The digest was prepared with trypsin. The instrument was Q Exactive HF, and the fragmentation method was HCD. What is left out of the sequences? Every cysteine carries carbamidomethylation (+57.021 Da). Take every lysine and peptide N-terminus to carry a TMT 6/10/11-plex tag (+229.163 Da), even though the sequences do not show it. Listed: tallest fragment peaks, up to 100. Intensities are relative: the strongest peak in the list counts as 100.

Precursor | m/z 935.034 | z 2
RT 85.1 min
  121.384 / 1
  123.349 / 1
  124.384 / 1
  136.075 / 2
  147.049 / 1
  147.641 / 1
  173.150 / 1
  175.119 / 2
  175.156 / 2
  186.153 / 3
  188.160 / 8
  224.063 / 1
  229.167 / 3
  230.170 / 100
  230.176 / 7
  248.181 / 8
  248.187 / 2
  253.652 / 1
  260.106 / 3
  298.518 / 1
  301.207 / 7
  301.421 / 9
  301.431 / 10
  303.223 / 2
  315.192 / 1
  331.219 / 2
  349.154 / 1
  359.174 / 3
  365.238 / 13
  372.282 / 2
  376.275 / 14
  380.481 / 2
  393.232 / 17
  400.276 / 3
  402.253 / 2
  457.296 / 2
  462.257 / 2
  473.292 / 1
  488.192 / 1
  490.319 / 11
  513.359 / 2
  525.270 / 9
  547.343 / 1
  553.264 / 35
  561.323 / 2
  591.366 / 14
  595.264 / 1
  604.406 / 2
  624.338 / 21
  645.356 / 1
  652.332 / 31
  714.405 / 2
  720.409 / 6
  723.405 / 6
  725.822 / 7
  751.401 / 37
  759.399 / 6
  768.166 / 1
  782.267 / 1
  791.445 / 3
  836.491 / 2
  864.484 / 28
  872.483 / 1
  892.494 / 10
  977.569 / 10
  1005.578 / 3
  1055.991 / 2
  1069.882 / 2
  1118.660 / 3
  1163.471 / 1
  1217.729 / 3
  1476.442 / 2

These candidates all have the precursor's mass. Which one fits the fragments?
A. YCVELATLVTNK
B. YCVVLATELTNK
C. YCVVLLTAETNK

C; YCVVLLTAETNK.

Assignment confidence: 0.99
Matched peaks:
mz,ion
376.28,y(1)
490.32,y(2)
591.37,y(3)
720.41,y(4)
791.45,y(5)
892.49,y(6)
1005.58,y(7)
1118.66,y(8)
1217.73,y(9)
393.23,b(1)
553.26,b(2)
652.33,b(3)
751.40,b(4)
864.48,b(5)
977.57,b(6)
473.29,y(2)-NH3
365.24,a(1)
525.27,a(2)
624.34,a(3)
723.41,a(4)
836.49,a(5)
260.11,internal CV
359.17,internal CVV
136.08,immonium Y
230.17,intact tag